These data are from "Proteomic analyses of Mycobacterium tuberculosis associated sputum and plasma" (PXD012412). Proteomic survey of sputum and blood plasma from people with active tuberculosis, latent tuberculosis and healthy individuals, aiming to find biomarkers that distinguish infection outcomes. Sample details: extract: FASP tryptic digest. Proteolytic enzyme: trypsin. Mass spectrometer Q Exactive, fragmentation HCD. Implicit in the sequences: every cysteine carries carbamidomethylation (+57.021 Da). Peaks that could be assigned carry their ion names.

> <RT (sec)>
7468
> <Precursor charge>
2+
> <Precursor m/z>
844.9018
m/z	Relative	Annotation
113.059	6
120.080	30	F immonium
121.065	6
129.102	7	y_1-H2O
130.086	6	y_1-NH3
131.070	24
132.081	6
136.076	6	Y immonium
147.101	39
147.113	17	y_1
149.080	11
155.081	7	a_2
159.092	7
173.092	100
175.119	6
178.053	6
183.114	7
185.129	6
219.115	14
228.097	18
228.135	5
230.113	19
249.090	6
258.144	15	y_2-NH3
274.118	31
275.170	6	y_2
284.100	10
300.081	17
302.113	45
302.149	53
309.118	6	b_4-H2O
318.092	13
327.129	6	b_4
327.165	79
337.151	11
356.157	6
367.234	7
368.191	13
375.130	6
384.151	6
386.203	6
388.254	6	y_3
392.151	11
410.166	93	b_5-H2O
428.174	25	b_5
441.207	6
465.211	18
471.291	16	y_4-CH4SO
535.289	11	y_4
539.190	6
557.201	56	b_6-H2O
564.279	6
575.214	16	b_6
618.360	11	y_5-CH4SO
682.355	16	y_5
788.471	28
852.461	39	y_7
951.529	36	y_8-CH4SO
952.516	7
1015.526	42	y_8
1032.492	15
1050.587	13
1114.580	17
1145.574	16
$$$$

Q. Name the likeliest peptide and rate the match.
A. [Gln->pyro-Glu]-QASGTM[Oxidation]VYGLFM[Oxidation]LQK
Confidence: secure

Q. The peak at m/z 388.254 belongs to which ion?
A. The peak at m/z 388.254 comes from y_3, that is, the last 3 residues (LQK), charge 1+.

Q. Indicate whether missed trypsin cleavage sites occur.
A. None were missed.

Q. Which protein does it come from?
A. Myeloid cell nuclear differentiation antigen (MNDA, P41218, Homo sapiens), residues 315 to 329.